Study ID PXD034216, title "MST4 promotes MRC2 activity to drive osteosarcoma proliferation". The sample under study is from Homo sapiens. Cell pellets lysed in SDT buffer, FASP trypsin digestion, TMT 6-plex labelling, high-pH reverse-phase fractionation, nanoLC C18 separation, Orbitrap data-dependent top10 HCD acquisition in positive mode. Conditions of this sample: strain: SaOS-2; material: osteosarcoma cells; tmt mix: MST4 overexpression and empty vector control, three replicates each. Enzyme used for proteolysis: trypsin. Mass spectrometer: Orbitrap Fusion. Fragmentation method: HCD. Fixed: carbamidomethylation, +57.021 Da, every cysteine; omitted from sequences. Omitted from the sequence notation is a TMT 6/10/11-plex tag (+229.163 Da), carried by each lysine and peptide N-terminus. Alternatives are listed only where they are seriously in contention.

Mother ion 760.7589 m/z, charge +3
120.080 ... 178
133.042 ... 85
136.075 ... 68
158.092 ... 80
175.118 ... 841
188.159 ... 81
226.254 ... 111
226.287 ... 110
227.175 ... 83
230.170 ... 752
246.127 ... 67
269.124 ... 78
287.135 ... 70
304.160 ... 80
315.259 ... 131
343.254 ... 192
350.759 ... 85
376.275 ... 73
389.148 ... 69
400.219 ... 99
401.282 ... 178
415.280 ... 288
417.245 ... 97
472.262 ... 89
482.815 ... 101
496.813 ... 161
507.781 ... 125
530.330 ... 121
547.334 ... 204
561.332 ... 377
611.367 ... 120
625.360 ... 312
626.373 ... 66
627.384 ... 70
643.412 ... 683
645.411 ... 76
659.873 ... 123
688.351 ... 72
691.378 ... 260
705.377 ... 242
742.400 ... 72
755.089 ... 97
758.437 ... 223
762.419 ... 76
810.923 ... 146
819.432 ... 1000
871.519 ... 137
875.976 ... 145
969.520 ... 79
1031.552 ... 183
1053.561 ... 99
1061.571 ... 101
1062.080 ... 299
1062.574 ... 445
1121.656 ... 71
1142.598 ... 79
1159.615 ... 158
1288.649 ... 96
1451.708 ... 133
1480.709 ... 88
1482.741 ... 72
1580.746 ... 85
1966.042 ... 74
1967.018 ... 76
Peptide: LKEYEQCIDILLER - very strong
Chemical formula: C96[13C]8H172N22[15N]2O30S; Mass error: -2.3 ppm; Bonds covered: 13 of 13; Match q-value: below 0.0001; Protein: BLOC-2 complex member HPS3 (HPS3, Q969F9); Residues: 901-914; Taxon: Homo sapiens; Neutral mass: 2279.255 Da; Residues the ladder does not order: none
What each peak is: 133.042: imm. C(cam); 136.075: imm. Y; 158.092: y1-NH3; 175.118: y1; 227.175: int. IL; 230.170: intact tag; 287.135: y2-NH3; 304.160: y2; 315.259: a1; 343.254: b1; 350.759: b2++; 389.148: int. CID; 400.219: y3-NH3; 415.280: b3++; 417.245: y3; 496.813: b4++; 530.330: y4; 561.332: b5++; 625.360: b6++; 643.412: y5; 705.377: b7++; 755.089: precursor-NH3+++; 758.437: y6; 810.923: b9-NH3++; 819.432: b9++; 871.519: y7; 875.976: b10++; 969.520: y13++; 1031.552: y8; 1121.656: b5; 1159.615: y9; 1288.649: y10; 1451.708: y11; 1580.746: y12